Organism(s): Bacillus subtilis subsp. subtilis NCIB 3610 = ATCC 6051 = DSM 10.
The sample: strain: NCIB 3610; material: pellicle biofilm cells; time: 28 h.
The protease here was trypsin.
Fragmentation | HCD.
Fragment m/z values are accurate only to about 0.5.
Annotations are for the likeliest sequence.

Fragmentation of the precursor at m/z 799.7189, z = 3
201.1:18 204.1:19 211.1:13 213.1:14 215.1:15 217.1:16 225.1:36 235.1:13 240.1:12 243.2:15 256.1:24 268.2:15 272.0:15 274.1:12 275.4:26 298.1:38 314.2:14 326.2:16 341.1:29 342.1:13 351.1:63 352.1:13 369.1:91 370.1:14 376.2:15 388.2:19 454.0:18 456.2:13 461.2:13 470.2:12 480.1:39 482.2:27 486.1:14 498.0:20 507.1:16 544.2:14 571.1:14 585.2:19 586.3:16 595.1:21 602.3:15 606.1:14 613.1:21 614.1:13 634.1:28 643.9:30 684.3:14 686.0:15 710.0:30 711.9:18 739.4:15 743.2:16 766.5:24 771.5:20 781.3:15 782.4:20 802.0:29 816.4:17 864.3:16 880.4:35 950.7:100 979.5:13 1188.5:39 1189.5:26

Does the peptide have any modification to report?
Yes, it carries cyclisation to pyroglutamate on the N-terminus.

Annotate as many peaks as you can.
{"y_2": 204.1, "b_2": 225.1, "b_6 2+": 298.1, "b_4-H2O": 351.1, "b_4-H2O isotope": 352.1, "b_4": 369.1, "b_4 isotope": 370.1, "y_4": 388.2, "y_5-NH3 or a_5": 470.2, "b_5-H2O": 480.1, "b_5": 498.0, "y_6-NH3": 585.2, "b_6": 595.1, "y_6": 602.3, "y_18 3+ or b_13 2+": 634.1, "y_13 2+": 710.0, "y_7": 739.4, "y_14 2+": 766.5, "y_15 2+": 802.0, "y_18 2+": 950.7, "b_10": 979.5, "y_11": 1188.5, "y_11 isotope": 1189.5}

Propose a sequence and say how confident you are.
(-17.03)-QLGSEPAEAIMVGDNYHDVLAGK - 0.99

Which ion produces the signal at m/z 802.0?
The identity of the m/z 802.0 peak is y_15 2+: the last 15 residues (AIMVGDNYHDVLAGK), charge 2+.

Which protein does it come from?
Pyrophosphatase PpaX (ppaX, Q9JMQ2), residues 153 to 175.

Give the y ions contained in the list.
y2, y4, y6, y7, y11, y13, y14, y15 and y18.